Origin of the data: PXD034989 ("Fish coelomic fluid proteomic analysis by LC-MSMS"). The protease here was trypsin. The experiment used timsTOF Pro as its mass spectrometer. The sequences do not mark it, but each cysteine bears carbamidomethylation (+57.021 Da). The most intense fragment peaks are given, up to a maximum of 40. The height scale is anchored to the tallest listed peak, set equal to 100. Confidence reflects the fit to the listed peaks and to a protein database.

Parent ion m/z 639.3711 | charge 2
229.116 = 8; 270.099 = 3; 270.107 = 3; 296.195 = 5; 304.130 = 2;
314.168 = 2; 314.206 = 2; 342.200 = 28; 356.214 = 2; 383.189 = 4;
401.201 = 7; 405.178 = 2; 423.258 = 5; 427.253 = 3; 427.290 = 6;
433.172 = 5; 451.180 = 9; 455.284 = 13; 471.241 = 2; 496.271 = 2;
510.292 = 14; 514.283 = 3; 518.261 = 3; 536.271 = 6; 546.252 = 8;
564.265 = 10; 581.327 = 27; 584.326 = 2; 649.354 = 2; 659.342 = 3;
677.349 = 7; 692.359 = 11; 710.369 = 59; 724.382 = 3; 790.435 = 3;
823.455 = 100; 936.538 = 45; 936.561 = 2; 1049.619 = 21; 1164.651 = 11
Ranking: {"LDLLIEASYIK": 0.99}
Chemical formula: C60H100N12O18
Calculated mass: 1276.7279 Da
Precursor error: -0.2 ppm
Bond coverage: 8 of 10
Precursor neutral mass: 1276.728 Da
Fragment assignments: 423.258 is y3 +YIK | 510.292 is y4 +S | 581.327 is y5 +A | 710.369 is y6 +E | 823.455 is y7 +I | 936.538 is y8 +L | 1049.619 is y9 +L | 1164.651 is y10 +D | 229.116 is b2 +LD | 342.200 is b3 +L | 455.284 is b4 +L | 692.359 is y6-H2O | 314.206 is a3 | 427.290 is a4 | 314.168 is int(IEA) | 356.214 is int(LIE) | 401.201 is int(IEAS) | 427.253 is int(LIEA) | 451.180 is int(EASY)